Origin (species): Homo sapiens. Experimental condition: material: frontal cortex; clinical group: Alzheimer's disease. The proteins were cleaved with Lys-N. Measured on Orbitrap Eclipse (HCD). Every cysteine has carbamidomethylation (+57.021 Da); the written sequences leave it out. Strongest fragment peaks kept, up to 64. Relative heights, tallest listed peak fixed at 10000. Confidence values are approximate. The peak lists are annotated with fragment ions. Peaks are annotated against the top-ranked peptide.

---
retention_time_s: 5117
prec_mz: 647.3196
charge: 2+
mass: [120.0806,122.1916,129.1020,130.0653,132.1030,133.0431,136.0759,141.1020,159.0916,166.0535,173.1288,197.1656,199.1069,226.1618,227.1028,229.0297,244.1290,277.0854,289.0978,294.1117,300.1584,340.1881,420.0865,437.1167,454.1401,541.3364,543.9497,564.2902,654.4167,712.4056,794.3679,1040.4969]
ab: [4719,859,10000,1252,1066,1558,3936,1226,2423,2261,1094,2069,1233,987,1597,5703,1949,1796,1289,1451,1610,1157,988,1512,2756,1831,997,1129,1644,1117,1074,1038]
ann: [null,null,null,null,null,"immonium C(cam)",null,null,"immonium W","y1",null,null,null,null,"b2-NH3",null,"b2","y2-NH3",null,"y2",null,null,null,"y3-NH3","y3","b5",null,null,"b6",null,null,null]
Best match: KDALLLWCQM(+15.99)
Probability correct: 99%
Modifications: oxidation on M10 | Chemical formula: C57H92N14O16S2 | Precursor mass error: -0.8 ppm | Share of listed intensity explained: 32% | Bond coverage: 6 of 9 | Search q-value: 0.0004